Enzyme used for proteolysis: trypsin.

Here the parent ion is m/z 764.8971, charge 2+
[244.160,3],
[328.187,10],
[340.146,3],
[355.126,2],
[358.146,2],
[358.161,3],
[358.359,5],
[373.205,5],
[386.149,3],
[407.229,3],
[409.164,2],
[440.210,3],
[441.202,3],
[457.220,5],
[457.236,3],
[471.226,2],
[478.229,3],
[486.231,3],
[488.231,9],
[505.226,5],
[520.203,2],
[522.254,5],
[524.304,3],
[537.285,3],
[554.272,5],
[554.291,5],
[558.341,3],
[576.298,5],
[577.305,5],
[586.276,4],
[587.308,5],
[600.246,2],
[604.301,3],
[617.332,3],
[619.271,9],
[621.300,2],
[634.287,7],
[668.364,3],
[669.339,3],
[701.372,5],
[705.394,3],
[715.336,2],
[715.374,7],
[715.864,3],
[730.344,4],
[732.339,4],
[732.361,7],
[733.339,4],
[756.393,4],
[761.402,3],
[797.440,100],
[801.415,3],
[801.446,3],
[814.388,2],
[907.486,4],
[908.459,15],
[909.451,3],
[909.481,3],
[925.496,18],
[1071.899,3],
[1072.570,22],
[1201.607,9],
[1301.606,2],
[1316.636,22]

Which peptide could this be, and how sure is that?
* VLDEFQPLVDEPK, probability 99%

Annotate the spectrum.
b3 = 328.187 | internal LDE = 358.161 | y3 = 373.205 | b4 = 457.236 | y4 = 488.231 | internal LDEF = 505.226 | internal DEFQ = 520.203 | b5-H2O = 586.276 | y5 = 587.308 | b5 = 604.301 | b6-NH3 = 715.336 | y12++ = 715.374 | b6 = 732.361 | parent-NH3++ = 756.393 | y7 = 797.440 | y8-H2O = 907.486 | y8-NH3 = 908.459 | y8 = 925.496 | y9 = 1072.570 | y10 = 1201.607 | y11 = 1316.636